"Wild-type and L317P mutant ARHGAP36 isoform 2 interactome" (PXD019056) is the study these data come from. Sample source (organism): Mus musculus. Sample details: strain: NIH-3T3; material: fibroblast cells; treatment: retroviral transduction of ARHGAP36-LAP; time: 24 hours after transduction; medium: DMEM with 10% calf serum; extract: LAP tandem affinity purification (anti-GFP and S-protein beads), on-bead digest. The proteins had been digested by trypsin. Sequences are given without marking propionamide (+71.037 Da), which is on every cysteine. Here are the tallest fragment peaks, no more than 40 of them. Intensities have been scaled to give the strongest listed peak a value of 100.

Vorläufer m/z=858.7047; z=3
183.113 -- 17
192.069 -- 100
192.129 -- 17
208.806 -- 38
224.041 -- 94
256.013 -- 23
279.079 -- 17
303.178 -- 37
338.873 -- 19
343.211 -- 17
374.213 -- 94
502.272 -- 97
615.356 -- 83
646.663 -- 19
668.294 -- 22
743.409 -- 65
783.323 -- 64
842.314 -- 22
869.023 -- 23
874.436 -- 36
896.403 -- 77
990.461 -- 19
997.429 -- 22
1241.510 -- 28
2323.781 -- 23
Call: RPSPDDDLTDEDNDDMQLQAQR (confidence 0.90)
Formula: C101H160N32O45S; Error: -0.5 ppm; Explained intensity: 58%; Cleavages seen: 10 of 21; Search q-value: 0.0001; Species: Mus musculus
Marked peaks: 502.272 = y4, 374.213 = y3, 615.356 = y5, 896.403 = b8, 743.409 = y6, 783.323 = b7, 303.178 = y2, 874.436 = y7, 1241.510 = b11, 668.294 = b6, 842.314 = b15-NH3²⁺